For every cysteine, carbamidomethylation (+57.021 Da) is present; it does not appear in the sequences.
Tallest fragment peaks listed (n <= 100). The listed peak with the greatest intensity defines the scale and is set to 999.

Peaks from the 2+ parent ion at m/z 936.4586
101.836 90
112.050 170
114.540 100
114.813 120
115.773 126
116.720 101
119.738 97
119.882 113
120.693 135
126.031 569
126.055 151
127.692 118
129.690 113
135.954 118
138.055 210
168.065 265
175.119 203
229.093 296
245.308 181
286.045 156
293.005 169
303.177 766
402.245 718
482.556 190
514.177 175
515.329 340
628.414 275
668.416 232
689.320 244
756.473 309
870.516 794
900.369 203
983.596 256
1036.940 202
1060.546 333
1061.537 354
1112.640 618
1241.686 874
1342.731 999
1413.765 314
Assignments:
175.12  y1
303.18  y2
402.25  y3
515.33  y4
628.41  y5
756.47  y6
870.52  y7
983.60  y8
1112.64  y9
1241.69  y10
1342.73  y11
1413.77  y12
229.09  b2
Match: NNDDATEELNQILVQR
Confidence: 0.99
Mods: none
Elemental formula: C76H126N24O31
Calculated monoisotopic mass: 1870.9021 Da
Error: +0.3 ppm
Share of listed intensity explained: 57%
Cleavages seen: 13 of 15
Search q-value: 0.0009
Species: Exaiptasia diaphana
Neutral mass: 1870.903 Da

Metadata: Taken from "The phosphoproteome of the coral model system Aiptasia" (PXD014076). The sample originates from Exaiptasia diaphana. Recorded for this sample: material: whole anemones; extract: TiO2 phosphopeptide enrichment after high pH fractionation. The peptides come from proteins digested with trypsin. Fragment peaks have been charge-reduced to 1+ wherever their charge could be determined.